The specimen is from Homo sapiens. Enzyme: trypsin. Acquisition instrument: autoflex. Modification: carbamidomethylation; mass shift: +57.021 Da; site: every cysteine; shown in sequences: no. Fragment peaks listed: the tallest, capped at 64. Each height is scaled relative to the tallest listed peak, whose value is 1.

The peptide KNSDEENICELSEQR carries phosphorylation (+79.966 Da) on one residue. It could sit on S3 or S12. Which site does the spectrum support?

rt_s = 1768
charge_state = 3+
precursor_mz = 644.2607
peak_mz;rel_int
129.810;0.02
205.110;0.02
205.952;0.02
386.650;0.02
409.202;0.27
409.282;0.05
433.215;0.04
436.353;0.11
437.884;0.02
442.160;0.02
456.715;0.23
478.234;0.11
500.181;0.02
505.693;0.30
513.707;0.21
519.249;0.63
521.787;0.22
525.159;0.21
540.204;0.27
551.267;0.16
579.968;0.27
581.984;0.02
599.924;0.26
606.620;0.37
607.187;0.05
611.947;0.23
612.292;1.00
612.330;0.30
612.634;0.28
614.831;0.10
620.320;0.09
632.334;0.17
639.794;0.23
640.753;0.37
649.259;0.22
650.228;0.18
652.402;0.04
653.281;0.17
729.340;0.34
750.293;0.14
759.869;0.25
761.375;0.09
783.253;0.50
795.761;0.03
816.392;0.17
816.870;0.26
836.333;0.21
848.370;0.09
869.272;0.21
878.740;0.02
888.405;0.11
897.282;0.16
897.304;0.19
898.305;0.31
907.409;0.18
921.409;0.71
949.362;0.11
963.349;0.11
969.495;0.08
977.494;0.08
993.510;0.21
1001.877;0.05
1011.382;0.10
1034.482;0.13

The modification sits at S3, so the peptide is KNS(ph)DEENICELSEQR. The ion evidence from y4 at 519.249, b6 at 783.253 and y7 at 921.409 matches a modified S3 and not a modification on S12.

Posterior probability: 0.98
Ions assigned:
519.249: y4
632.334: y5
761.375: y6
921.409: y7
1034.482: y8
783.253: b6
897.304: b7
505.693: b8^2
650.228: b10^2
750.293: b12^2